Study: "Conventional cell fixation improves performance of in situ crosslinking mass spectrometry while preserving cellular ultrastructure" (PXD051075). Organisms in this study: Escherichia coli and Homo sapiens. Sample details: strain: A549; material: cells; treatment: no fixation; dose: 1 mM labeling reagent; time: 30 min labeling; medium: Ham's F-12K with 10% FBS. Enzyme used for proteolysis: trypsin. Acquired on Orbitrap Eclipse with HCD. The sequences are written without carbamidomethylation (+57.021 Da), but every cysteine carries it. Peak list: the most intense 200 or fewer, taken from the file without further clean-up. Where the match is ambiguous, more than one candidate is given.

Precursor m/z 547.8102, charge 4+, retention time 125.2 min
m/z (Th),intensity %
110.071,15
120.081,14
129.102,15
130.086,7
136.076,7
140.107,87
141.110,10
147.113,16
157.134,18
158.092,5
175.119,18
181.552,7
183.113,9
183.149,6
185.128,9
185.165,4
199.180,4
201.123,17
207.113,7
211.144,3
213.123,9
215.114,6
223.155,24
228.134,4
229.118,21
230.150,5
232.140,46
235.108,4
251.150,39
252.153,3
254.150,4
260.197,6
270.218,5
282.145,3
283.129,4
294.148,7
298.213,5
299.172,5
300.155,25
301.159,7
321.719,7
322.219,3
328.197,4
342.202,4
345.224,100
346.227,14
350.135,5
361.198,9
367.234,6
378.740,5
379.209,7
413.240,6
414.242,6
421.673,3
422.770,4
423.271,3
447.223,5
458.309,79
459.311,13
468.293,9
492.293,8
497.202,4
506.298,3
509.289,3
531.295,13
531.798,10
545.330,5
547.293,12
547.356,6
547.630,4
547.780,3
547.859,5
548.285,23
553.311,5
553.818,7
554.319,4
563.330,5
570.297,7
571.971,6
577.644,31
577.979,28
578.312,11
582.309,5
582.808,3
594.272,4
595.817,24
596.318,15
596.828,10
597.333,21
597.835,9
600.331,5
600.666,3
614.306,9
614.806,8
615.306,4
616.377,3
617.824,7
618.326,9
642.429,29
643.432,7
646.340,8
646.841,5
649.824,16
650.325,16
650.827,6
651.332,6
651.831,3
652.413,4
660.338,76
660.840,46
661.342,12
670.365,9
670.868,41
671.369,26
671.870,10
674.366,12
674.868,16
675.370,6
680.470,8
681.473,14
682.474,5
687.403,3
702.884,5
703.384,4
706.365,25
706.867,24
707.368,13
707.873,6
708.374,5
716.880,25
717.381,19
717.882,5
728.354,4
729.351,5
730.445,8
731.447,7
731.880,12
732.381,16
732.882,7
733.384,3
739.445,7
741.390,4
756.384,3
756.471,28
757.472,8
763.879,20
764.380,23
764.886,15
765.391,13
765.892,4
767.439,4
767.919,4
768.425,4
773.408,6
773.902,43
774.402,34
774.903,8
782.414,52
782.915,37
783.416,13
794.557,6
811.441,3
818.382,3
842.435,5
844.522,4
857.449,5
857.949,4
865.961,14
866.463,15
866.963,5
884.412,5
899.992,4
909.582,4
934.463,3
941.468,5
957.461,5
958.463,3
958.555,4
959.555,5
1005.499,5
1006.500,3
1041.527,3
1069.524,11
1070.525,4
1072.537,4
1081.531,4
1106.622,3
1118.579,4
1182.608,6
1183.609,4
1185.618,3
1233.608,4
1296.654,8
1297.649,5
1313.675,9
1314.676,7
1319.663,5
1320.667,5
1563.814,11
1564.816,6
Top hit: HLQLAIRNDEELNK(+56.03)LLGR
Certainty: probable
Elemental formula: C95H162N30O29; Theoretical neutral mass: 2187.2124 Da; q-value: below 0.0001; Order taken from the database: H1-L2, I6-D9
Interpreted peaks:
m/z 110.071: imm. H
m/z 157.134: int LA-28
m/z 158.092: y1-17
m/z 175.119: y1
m/z 185.128: int LA
m/z 215.114: y2-17
m/z 223.155: a2
m/z 228.134: int LN
m/z 232.140: y2
m/z 251.150: b2
m/z 252.153: b2+i
m/z 270.218: int K(+56.03)L-28
m/z 298.213: int K(+56.03)L
m/z 299.172: int NK(+56.03)
m/z 321.719: y5(2+)
m/z 322.219: y5(2+)+i
m/z 328.197: y3-17
m/z 345.224: y3
m/z 346.227: y3+i
m/z 361.198: b3-18
m/z 378.740: y6(2+)
m/z 379.209: b3
m/z 458.309: y4
m/z 459.311: y4+i
m/z 492.293: b4
m/z 531.295: b9(2+)
m/z 531.798: b9(2+)+i
m/z 563.330: b5
m/z 577.644: b14(3+)
m/z 577.979: b14(3+)+i
m/z 578.312: b14(3+)+2i
m/z 595.817: b10(2+)
m/z 596.318: b10(2+)+i
m/z 642.429: y5
m/z 643.432: y5+i
m/z 660.338: b11(2+)
m/z 660.840: b11(2+)+i
m/z 661.342: b11(2+)+2i
m/z 716.880: b12(2+)
m/z 717.381: b12(2+)+i
m/z 717.882: b12(2+)+2i
m/z 739.445: y6-17
m/z 756.471: y6
m/z 757.472: y6+i
m/z 773.902: b13(2+)
m/z 774.402: b13(2+)+i
m/z 774.903: b13(2+)+2i
m/z 857.449: b14-17(2+)
m/z 857.949: b14-17(2+)+i
m/z 865.961: b14(2+)
m/z 866.463: b14(2+)+i
m/z 866.963: b14(2+)+2i
m/z 1319.663: b11
m/z 1320.667: b11+i